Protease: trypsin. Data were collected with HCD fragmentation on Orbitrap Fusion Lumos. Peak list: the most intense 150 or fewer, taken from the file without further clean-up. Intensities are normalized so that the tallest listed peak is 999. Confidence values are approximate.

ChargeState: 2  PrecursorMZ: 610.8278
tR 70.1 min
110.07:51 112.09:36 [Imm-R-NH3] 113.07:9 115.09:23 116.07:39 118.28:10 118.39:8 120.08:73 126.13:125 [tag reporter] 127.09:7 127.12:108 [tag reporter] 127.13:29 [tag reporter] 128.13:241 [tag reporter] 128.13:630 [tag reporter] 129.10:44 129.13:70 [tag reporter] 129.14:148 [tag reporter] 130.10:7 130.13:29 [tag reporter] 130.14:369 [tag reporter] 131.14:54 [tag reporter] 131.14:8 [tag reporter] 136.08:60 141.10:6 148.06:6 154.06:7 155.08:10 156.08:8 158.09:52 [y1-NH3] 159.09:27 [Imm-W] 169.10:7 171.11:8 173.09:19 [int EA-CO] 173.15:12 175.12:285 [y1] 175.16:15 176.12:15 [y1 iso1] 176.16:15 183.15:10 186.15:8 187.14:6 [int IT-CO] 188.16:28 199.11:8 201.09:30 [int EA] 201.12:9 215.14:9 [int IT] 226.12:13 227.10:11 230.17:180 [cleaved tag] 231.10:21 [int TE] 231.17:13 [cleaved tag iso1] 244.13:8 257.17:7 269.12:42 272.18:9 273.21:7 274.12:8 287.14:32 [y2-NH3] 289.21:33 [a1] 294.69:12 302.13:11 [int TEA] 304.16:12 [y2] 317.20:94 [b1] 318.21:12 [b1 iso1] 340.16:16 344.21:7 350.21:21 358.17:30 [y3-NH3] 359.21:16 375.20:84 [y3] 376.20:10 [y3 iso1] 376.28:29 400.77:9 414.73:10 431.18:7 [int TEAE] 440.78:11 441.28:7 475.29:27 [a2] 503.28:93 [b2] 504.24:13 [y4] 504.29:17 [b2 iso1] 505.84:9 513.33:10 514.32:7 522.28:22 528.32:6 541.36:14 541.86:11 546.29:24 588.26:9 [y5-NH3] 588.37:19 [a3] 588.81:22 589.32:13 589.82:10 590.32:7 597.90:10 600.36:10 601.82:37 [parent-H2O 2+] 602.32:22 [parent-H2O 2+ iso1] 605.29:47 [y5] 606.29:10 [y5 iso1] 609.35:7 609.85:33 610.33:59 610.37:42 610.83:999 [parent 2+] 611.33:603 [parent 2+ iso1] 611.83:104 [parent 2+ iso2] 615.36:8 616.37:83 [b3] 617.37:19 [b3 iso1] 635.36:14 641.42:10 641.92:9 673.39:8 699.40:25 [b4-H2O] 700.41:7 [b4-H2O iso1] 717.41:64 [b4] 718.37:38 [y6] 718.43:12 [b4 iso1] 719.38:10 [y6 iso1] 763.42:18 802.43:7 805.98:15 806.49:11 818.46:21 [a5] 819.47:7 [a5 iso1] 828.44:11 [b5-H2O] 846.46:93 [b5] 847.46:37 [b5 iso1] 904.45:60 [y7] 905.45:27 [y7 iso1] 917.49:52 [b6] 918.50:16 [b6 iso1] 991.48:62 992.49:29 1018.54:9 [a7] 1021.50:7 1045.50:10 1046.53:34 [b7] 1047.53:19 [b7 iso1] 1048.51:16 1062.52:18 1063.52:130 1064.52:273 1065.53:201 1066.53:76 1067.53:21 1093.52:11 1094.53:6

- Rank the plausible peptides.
  [TMT6plex]-SWITEAER, 99%

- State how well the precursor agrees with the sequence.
  Expected m/z 610.8273; deviation +0.9 ppm.

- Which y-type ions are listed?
  y1, y2, y3, y4, y5, y6 and y7.

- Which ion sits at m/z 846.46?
  Assignment for m/z 846.46: b5, i.e. the first 5 residues (SWITE), charge 1+.